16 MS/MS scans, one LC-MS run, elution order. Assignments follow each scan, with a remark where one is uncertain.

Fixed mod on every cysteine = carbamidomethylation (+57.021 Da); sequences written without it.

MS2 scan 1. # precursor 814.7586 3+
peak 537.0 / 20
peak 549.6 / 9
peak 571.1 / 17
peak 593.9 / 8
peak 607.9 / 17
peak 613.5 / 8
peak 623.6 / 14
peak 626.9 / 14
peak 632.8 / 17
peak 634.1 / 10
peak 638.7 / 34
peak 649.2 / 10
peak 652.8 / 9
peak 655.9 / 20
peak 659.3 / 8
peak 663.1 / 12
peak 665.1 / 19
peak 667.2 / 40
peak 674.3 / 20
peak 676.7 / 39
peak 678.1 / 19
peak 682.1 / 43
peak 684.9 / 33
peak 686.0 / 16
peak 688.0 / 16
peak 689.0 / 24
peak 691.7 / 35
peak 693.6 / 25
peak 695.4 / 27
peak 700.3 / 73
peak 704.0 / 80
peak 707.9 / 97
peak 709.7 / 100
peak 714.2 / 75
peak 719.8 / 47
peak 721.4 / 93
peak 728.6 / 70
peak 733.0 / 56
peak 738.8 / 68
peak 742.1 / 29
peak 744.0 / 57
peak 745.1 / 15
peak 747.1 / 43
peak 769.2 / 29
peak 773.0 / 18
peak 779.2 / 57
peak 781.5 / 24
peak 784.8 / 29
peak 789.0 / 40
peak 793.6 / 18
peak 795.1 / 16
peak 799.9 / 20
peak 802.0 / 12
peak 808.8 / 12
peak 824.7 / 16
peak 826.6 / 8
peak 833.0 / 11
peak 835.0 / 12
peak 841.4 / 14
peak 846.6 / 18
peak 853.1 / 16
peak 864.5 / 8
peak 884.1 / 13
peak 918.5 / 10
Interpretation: unassigned

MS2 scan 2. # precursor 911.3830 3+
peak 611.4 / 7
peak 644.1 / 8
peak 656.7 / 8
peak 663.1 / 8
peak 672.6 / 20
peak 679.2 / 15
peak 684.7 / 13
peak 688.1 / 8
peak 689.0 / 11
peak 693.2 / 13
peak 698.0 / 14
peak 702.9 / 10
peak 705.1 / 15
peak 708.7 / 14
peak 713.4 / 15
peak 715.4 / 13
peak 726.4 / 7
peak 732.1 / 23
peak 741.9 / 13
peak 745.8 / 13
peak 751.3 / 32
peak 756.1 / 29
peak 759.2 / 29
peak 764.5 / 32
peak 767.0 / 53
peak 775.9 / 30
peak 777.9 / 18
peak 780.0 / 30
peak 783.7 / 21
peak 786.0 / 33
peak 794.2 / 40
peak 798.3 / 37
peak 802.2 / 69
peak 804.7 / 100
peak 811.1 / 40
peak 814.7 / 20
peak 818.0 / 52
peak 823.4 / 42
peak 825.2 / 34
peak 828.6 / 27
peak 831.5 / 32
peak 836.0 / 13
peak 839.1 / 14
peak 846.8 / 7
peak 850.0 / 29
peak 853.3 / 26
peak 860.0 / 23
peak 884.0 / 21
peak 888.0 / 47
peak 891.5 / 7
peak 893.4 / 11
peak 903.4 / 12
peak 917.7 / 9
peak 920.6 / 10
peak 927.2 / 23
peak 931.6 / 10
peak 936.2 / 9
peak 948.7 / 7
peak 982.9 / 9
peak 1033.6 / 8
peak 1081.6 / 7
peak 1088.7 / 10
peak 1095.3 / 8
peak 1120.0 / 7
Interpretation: none found

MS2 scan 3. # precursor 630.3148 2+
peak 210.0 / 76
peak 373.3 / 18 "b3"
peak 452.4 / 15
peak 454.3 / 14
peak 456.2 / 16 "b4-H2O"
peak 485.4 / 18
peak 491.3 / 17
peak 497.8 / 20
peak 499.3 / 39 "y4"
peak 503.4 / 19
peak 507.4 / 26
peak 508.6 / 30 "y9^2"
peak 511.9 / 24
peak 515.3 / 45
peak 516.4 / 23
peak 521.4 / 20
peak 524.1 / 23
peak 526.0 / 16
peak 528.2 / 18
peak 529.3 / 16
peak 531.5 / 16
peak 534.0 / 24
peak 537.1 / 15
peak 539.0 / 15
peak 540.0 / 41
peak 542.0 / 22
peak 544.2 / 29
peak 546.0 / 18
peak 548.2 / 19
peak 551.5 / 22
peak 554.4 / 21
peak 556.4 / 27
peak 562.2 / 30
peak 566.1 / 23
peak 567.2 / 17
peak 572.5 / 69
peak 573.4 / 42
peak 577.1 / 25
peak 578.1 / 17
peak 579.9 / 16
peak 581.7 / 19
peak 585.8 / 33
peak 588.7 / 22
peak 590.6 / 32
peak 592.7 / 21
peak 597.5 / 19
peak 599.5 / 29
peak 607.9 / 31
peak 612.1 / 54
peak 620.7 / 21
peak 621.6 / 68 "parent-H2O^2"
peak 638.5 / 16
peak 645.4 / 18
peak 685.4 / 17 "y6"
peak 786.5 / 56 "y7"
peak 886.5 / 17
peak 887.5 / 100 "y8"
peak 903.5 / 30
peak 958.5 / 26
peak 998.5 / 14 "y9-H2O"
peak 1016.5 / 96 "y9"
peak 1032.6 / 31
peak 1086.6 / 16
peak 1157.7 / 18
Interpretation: DKETTADNPIR
Chance of being right: 95%
Close rivals: none

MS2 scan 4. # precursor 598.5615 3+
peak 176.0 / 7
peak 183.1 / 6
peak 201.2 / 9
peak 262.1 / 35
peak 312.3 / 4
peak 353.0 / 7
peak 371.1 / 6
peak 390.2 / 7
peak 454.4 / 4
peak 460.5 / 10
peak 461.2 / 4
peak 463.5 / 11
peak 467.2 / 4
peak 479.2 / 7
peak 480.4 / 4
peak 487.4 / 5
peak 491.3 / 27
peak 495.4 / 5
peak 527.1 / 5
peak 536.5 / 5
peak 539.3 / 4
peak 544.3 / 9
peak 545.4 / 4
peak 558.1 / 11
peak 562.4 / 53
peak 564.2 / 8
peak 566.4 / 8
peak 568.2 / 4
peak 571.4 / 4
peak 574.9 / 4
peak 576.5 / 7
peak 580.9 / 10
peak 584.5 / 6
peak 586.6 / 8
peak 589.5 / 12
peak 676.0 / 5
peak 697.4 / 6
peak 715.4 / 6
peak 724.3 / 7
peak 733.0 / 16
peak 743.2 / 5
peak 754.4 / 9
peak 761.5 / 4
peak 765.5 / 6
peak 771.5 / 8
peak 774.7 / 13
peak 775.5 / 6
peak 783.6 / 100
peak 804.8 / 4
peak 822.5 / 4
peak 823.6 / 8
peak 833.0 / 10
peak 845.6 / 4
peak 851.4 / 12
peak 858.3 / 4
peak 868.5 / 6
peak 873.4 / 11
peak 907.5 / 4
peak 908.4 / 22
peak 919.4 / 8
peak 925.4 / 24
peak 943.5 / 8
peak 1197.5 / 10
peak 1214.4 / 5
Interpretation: unidentified

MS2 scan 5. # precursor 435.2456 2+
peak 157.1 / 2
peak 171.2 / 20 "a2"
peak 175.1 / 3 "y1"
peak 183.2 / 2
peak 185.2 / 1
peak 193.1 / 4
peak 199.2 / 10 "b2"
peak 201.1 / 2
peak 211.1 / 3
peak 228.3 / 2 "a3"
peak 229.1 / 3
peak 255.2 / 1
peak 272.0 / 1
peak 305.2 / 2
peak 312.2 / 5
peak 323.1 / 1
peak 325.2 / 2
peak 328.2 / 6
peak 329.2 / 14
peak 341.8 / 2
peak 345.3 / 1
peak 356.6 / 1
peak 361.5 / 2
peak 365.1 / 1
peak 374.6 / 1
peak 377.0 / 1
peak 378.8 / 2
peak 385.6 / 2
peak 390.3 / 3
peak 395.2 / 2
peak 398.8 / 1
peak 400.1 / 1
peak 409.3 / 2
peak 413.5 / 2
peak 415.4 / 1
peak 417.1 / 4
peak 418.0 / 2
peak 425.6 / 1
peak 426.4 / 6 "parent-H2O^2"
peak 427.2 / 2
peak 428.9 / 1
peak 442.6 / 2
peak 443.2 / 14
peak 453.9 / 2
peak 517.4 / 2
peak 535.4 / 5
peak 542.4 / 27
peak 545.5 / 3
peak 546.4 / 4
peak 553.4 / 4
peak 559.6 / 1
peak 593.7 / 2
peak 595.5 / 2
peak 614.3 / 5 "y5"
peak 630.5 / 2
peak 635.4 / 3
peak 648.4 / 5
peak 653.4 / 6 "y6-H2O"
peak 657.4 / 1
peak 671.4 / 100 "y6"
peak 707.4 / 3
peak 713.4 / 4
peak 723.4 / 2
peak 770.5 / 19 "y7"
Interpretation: VVGEVNPR
Chance of being right: 85%
Close rivals: none

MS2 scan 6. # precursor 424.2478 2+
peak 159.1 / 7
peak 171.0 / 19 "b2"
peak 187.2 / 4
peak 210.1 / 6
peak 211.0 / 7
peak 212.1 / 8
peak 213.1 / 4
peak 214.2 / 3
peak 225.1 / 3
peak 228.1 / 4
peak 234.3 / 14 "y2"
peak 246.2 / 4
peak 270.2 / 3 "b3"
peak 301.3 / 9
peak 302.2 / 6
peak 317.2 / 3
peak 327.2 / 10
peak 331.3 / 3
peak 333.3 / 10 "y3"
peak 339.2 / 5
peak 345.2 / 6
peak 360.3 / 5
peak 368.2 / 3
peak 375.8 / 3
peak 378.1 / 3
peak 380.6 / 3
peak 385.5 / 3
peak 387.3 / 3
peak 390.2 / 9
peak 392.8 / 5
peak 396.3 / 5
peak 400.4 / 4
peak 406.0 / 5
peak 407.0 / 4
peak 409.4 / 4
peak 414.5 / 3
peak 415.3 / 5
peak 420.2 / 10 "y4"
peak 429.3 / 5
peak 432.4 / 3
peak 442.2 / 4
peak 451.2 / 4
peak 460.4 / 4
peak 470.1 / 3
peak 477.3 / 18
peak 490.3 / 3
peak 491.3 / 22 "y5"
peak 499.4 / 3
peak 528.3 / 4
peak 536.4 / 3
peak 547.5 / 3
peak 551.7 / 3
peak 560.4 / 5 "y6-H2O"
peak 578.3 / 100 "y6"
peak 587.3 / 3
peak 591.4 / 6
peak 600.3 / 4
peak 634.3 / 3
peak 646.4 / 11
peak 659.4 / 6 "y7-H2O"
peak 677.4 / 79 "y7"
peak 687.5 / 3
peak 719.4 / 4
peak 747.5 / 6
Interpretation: GLVSASVSK
Chance of being right: 95%
Close rivals: none

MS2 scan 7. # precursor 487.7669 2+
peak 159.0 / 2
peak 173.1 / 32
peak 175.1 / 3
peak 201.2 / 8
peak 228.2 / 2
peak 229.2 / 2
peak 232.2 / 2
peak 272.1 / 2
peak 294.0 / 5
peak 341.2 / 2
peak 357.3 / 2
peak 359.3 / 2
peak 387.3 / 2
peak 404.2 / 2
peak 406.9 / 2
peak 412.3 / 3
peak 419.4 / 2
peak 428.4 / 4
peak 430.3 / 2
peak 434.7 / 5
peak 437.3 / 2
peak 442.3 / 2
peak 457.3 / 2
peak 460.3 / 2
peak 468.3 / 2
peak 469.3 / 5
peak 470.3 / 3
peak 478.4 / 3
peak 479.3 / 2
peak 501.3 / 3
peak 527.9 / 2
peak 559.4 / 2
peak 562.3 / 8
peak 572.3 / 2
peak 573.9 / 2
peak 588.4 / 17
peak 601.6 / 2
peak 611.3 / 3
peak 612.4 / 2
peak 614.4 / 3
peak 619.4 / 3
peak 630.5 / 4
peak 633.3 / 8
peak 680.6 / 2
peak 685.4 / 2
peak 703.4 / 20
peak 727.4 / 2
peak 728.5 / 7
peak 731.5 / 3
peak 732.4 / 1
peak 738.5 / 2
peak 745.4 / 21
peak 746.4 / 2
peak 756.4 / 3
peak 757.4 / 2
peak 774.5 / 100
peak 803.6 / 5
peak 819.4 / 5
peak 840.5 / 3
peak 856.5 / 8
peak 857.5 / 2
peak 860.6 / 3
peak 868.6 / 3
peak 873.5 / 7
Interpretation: no reliable match

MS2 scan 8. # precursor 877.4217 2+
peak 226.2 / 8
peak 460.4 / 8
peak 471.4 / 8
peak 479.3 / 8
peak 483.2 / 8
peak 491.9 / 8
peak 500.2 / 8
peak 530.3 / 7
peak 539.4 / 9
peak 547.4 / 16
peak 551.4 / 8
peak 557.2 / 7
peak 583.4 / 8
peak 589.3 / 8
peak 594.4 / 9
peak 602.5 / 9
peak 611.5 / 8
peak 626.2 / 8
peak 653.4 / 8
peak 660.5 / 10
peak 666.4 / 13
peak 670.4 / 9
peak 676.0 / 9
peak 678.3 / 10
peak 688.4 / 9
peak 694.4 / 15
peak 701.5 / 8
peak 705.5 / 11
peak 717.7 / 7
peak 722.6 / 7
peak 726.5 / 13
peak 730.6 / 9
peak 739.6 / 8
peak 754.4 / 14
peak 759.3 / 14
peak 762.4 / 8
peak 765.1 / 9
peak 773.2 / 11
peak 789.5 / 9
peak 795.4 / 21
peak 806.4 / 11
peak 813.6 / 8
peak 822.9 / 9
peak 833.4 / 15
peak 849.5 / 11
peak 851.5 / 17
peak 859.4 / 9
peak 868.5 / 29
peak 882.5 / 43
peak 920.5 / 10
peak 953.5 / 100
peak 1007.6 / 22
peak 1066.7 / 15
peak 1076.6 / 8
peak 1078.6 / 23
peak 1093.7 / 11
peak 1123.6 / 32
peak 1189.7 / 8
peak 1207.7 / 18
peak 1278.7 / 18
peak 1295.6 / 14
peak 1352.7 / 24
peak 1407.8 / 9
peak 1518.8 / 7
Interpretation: no confident match

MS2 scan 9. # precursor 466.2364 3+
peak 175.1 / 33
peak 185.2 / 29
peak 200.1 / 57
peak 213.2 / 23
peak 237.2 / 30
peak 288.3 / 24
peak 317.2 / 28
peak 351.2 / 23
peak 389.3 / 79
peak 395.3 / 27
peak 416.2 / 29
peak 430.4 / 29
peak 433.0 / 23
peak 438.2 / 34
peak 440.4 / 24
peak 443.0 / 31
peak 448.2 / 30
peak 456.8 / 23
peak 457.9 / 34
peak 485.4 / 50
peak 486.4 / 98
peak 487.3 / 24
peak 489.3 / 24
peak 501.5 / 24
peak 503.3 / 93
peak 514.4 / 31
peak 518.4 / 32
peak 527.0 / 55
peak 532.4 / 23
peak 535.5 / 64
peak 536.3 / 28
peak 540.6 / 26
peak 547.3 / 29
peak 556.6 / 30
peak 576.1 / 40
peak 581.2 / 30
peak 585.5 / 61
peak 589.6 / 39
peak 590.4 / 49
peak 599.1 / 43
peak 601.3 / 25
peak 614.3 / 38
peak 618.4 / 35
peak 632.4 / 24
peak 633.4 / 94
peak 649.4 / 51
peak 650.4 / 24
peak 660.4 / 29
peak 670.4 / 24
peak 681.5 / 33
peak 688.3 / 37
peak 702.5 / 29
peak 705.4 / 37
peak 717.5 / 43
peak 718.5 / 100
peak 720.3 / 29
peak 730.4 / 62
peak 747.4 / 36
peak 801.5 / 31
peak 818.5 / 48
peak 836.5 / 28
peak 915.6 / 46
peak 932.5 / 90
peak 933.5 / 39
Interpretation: unknown

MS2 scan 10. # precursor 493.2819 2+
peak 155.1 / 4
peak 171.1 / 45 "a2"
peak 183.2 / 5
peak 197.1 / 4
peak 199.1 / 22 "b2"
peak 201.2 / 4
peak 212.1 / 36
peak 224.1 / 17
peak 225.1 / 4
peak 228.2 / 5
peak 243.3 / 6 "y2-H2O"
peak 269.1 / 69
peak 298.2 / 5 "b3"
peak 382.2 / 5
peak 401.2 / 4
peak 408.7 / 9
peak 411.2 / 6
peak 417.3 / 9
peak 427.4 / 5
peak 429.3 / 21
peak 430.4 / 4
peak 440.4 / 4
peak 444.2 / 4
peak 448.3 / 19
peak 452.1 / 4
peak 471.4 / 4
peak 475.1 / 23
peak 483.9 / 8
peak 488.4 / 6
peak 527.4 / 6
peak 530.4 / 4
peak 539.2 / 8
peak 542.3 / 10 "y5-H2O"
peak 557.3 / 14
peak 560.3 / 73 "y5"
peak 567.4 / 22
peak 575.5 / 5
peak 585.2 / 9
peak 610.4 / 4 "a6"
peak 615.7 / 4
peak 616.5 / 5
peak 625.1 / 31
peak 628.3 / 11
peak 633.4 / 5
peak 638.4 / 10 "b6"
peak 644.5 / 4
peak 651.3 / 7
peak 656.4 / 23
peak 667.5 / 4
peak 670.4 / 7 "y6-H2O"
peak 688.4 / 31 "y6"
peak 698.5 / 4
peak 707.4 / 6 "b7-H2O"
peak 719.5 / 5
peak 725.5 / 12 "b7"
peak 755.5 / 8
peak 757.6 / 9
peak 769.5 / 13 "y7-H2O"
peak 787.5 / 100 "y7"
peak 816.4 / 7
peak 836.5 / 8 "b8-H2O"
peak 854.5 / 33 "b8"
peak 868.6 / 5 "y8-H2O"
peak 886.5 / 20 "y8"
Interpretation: VVVKPDSEL
Chance of being right: 98%
Close rivals: none

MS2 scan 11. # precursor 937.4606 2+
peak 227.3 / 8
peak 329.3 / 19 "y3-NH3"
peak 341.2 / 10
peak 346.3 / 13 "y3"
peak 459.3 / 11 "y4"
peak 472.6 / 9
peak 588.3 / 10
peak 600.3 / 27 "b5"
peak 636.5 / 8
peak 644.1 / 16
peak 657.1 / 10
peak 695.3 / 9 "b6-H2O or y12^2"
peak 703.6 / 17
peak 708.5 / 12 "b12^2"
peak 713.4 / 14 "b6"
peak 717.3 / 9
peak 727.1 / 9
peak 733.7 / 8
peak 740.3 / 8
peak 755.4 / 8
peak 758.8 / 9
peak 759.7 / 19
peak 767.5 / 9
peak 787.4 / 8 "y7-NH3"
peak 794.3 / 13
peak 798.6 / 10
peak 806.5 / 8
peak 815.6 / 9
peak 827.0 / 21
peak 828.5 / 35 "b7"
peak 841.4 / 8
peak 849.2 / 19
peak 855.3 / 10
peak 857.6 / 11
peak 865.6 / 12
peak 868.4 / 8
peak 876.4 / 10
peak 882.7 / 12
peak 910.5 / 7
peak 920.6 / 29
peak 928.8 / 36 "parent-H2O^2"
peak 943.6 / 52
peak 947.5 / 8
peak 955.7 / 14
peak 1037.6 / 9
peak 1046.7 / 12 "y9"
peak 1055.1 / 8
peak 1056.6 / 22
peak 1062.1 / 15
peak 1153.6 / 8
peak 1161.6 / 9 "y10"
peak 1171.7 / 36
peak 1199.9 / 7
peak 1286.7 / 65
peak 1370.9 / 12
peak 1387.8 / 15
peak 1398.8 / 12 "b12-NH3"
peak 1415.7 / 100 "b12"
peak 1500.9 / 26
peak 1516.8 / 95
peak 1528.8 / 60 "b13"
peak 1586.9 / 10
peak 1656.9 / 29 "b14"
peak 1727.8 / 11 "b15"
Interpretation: RLQSDLDELDDDIQAK
Chance of being right: 90%
Close rivals: none

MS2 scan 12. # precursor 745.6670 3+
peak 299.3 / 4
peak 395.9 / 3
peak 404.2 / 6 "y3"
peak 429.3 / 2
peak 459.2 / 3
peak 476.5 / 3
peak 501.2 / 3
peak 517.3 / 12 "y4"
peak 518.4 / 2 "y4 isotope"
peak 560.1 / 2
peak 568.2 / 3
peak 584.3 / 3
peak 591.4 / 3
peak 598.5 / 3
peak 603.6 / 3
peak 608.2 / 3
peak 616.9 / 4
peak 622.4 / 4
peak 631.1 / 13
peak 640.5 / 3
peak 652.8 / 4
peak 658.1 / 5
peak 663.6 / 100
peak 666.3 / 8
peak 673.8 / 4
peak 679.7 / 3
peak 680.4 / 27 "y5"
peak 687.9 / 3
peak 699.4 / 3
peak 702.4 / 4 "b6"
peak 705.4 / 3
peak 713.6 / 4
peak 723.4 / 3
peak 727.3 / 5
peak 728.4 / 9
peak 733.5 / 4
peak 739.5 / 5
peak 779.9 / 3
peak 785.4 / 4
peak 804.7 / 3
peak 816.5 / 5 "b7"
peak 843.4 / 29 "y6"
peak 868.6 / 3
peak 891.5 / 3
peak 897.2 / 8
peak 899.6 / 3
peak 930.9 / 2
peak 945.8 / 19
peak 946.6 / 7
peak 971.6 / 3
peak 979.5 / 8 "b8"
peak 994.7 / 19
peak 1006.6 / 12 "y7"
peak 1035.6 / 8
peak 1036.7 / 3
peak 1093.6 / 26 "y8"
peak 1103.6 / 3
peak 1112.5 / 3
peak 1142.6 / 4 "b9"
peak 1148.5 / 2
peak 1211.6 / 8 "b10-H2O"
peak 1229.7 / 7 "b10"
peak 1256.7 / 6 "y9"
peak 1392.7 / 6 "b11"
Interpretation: VKETEDNYYSYYYLNDR
Chance of being right: 99%
Close rivals: none

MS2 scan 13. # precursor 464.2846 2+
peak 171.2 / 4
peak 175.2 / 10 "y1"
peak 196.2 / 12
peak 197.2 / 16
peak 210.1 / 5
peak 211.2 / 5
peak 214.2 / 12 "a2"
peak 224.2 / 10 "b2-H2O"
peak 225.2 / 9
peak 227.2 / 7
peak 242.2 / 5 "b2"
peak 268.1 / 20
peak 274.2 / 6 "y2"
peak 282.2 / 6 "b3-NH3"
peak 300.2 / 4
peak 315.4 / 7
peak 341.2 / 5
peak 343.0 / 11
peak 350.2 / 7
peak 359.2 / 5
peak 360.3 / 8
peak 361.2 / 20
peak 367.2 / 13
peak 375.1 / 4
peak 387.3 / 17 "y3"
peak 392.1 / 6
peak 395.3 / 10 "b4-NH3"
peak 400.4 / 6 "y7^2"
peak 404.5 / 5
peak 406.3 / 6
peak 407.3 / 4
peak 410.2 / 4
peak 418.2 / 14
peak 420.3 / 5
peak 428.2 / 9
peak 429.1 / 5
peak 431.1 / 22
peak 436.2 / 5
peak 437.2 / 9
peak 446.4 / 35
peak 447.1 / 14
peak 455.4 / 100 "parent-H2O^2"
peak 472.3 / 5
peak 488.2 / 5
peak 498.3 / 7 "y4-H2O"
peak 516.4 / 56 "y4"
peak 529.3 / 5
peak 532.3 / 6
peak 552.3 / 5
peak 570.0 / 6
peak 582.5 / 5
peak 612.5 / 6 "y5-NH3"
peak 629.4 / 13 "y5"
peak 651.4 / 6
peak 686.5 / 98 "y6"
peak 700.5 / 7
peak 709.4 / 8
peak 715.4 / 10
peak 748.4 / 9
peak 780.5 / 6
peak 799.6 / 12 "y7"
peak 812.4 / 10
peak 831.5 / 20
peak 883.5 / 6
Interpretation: QLGIELVR
Chance of being right: 99%
Close rivals: none

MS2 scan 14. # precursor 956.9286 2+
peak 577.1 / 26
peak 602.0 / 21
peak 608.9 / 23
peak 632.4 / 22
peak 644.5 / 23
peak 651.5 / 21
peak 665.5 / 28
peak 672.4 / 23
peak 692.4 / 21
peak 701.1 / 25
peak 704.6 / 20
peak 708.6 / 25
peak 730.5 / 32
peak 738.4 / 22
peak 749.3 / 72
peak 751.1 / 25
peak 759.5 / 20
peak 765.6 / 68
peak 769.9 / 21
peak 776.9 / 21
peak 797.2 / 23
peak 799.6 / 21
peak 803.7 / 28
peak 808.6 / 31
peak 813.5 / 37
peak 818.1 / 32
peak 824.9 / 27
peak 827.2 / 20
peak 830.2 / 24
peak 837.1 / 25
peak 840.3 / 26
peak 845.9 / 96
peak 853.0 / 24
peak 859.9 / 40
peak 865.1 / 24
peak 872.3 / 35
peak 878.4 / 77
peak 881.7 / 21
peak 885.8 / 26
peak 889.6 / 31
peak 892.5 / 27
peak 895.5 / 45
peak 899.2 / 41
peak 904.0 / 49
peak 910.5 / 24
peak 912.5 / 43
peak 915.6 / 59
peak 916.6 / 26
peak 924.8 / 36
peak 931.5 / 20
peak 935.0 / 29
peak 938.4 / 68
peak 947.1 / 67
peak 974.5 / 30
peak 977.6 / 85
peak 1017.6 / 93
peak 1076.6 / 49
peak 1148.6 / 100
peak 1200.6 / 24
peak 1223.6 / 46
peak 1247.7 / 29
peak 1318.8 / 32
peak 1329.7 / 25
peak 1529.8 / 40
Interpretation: not identified

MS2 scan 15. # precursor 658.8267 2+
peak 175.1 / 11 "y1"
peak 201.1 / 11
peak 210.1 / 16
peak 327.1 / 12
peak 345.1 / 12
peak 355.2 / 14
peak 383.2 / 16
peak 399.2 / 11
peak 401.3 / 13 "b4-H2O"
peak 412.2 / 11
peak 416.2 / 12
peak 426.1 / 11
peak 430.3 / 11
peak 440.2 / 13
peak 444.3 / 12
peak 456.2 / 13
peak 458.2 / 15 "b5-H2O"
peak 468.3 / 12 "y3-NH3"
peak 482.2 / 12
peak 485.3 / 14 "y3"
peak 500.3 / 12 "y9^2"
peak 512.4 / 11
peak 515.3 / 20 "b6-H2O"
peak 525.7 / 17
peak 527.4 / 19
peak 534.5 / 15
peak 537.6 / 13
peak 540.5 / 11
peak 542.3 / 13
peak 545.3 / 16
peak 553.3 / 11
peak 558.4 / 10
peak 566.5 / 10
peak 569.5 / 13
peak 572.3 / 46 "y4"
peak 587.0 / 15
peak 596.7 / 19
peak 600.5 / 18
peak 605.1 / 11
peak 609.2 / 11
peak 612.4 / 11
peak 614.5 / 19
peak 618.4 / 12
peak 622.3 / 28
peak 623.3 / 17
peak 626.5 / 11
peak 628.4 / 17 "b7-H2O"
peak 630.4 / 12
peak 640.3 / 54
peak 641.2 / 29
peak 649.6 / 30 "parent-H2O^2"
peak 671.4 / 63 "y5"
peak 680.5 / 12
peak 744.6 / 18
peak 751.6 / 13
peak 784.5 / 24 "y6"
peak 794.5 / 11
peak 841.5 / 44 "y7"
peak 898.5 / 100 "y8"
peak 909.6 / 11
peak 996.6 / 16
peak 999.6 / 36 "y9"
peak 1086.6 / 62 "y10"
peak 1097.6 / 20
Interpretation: ETSTGGIVSYFR
Chance of being right: 99%
Close rivals: none

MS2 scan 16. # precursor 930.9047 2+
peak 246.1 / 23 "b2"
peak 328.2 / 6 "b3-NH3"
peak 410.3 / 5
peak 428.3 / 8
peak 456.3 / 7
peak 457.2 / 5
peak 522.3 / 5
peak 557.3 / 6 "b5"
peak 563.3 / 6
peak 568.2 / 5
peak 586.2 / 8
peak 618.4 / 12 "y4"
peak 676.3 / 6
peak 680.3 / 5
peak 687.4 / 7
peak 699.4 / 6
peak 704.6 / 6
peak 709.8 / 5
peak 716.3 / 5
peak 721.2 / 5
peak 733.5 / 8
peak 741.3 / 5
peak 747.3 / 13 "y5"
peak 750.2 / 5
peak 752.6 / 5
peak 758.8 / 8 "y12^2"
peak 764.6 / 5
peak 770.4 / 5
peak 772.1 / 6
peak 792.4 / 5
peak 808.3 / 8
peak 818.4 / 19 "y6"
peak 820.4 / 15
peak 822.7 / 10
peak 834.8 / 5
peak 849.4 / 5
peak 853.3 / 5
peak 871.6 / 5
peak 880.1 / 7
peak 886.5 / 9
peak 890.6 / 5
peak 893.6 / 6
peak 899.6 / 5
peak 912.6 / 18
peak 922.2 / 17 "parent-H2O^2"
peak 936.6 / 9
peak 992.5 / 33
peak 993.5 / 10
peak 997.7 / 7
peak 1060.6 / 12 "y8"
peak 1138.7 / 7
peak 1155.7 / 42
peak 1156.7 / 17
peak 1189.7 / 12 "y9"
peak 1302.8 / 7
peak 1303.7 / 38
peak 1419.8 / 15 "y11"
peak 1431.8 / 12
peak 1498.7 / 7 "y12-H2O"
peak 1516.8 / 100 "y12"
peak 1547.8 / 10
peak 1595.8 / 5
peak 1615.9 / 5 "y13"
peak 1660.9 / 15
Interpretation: MNVPDDEELAEWEQR
Chance of being right: 95%
Close rivals: none

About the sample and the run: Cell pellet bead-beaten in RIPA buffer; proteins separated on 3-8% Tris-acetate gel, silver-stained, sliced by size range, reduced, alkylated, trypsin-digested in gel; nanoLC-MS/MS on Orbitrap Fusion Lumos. Sample details: run type: fraction series; organism: Candidatus Nanohaloarchaeum antarcticus with Halorubrum lacusprofundi (enrichment co-culture); material: cells (whole cell protein extract); extract: SDS-PAGE gel slice, in-gel trypsin digest; fraction: gel slice 175-315 kDa. Protein cleavage by trypsin. Which instrument? Orbitrap Fusion Lumos. Expect fragment mass errors of up to 0.5 m/z.